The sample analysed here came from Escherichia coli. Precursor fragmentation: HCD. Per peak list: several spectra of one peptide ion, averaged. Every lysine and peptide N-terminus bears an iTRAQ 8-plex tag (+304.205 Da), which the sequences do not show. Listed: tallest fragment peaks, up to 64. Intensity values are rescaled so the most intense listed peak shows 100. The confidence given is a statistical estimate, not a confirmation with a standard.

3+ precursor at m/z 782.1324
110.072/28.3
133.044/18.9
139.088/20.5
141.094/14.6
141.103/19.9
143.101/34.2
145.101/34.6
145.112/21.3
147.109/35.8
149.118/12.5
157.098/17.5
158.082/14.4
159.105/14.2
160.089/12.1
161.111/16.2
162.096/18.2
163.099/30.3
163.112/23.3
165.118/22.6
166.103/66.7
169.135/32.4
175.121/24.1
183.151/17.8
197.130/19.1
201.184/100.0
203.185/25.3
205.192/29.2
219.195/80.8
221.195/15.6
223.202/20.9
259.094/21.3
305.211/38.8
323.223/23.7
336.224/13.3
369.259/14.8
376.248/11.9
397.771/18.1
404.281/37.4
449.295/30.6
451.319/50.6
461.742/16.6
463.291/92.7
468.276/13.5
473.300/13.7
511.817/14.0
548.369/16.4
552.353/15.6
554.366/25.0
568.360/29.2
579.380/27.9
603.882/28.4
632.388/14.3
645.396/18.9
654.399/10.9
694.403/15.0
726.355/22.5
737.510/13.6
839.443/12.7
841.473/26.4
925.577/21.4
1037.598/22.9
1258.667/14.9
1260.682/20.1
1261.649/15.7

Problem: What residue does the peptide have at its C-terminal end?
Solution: Lysine, written K.

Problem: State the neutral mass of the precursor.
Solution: (m/z − 1.00728) × 3 = 2343.375 Da.

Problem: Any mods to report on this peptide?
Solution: None to report.

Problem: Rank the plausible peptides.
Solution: KGMPIATPVFDGAK
Match confidence: high

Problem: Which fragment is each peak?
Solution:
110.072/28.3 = unknown
133.044/18.9 = unknown
139.088/20.5 = unknown
141.094/14.6 = unknown
141.103/19.9 = unknown
143.101/34.2 = unknown
145.101/34.6 = unknown
145.112/21.3 = unknown
147.109/35.8 = unknown
149.118/12.5 = unknown
157.098/17.5 = unknown
158.082/14.4 = unknown
159.105/14.2 = unknown
160.089/12.1 = unknown
161.111/16.2 = unknown
162.096/18.2 = unknown
163.099/30.3 = unknown
163.112/23.3 = unknown
165.118/22.6 = unknown
166.103/66.7 = unknown
169.135/32.4 = unknown
175.121/24.1 = unknown
183.151/17.8 = unknown
197.130/19.1 = unknown
201.184/100.0 = unknown
203.185/25.3 = unknown
205.192/29.2 = unknown
219.195/80.8 = unknown
221.195/15.6 = unknown
223.202/20.9 = unknown
259.094/21.3 = unknown
305.211/38.8 = cleaved tag
323.223/23.7 = unknown
336.224/13.3 = unknown
369.259/14.8 = b1 2+
376.248/11.9 = unknown
397.771/18.1 = b2 2+
404.281/37.4 = unknown
449.295/30.6 = unknown
451.319/50.6 = y1
461.742/16.6 = unknown
463.291/92.7 = b3 2+
468.276/13.5 = unknown
473.300/13.7 = unknown
511.817/14.0 = b4 2+
548.369/16.4 = unknown
552.353/15.6 = unknown
554.366/25.0 = unknown
568.360/29.2 = b5 2+
579.380/27.9 = y3
603.882/28.4 = b6 2+
632.388/14.3 = unknown
645.396/18.9 = b7-H2O 2+
654.399/10.9 = b7 2+
694.403/15.0 = y4
726.355/22.5 = unknown
737.510/13.6 = b1
839.443/12.7 = unknown
841.473/26.4 = y5
925.577/21.4 = b3
1037.598/22.9 = y7
1258.667/14.9 = unknown
1260.682/20.1 = unknown
1261.649/15.7 = unknown

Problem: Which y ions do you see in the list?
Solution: y1, y3, y4, y5 and y7.

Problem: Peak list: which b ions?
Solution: b1, b2, b3, b4, b5, b6 and b7.

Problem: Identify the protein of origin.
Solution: DNA-directed RNA polymerase subunit beta (rpoB, P0A8V2), residues 1178 to 1191.

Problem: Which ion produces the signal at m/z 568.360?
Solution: m/z 568.360 is labelled b5 2+, which refers to the first 5 residues (KGMPI), charge 2+.